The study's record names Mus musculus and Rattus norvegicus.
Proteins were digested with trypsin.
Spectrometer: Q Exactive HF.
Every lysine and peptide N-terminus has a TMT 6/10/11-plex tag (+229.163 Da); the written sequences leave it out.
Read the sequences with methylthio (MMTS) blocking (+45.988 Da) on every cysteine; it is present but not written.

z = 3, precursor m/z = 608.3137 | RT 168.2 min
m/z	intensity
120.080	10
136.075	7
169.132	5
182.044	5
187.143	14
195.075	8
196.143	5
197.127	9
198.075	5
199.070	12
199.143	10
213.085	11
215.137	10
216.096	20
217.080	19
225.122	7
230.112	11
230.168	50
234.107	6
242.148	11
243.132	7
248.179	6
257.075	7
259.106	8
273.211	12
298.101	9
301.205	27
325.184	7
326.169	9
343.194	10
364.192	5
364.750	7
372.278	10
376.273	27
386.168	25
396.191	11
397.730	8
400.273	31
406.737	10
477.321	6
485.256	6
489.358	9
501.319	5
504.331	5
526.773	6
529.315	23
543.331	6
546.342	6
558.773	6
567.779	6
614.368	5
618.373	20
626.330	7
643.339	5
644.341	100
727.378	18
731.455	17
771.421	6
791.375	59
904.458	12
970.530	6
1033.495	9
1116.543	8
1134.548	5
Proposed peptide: AVEDM(ox)LETLQITQS
Estimated confidence: 0.99
Modifications: oxidation on M5
Calculated monoisotopic mass: 1821.9233 Da
Precursor mass error: -2.2 ppm
Matched intensity: 61%
Measured neutral mass: 1821.919 Da
Residues the ladder does not order: L9-T12, Q13-S14
Peak identities:
TL-CO internal: 187.14
TL-H2O internal: 197.13
TL internal: 215.14
y2-H2O: 216.10
y2-NH3: 217.08
LE-H2O internal: 225.12
TQ internal: 230.11
intact tag: 230.17
y2: 234.11
LQ internal: 242.15
LE internal: 243.13
a1: 273.21
b1: 301.21
TLQ-H2O internal: 325.18
TLQ internal: 343.19
a2: 372.28
b2: 400.27
a3: 501.32
b3: 529.32
b4-H2O: 626.33
b4: 644.34
b5-CH4SO: 727.38
b5: 791.38
b6: 904.46
b7: 1033.50
b8-H2O: 1116.54
b8: 1134.55